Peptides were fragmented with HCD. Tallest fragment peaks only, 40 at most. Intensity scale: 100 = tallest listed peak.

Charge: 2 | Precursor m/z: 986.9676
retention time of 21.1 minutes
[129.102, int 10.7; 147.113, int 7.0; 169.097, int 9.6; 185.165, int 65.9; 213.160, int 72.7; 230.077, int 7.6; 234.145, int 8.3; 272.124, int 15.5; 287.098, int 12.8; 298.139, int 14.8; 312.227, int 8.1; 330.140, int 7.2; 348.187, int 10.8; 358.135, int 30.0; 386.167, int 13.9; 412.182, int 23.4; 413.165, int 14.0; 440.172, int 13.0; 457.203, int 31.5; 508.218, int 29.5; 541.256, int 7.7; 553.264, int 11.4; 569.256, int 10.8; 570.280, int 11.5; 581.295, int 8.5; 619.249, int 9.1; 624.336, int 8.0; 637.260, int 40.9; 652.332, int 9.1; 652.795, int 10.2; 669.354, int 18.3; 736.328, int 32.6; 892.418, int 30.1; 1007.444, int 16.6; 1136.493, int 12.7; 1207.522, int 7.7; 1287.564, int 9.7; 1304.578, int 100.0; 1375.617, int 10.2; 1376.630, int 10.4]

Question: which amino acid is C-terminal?
Lysine, written K.

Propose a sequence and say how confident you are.
#1 LVVGDNAPAEDGVVEC[Carbamidomethyl]NSK (confident)

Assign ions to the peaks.
147.113 = y1+ | 234.145 = y2+ | 348.187 = y3+ | 508.218 = y4+ | 637.260 = y5+ | 736.328 = y6+ | 892.418 = y8+ | 1007.444 = y9+ | 1136.493 = y10+ | 1207.522 = y11+ | 1304.578 = y12+ | 652.795 = y12++ | 1375.617 = y13+ | 213.160 = b2+ | 312.227 = b3+ | 669.354 = b7+ | 129.102 = y1-H2O+ | 619.249 = y5-H2O+ | 581.295 = b6-NH3+ | 652.332 = b7-NH3+ | 185.165 = a2+ | 169.097 = internal AP | 230.077 = internal DN | 272.124 = internal VGD | 287.098 = internal GDN | 298.139 = internal PAE | 358.135 = internal GDNA | 386.167 = internal VGDN | 413.165 = internal PAED | 569.256 = internal PAEDGV | 1376.630 = y13+ isotope

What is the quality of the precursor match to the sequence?
Calculated m/z 986.9677 implies an error of -0.1 ppm.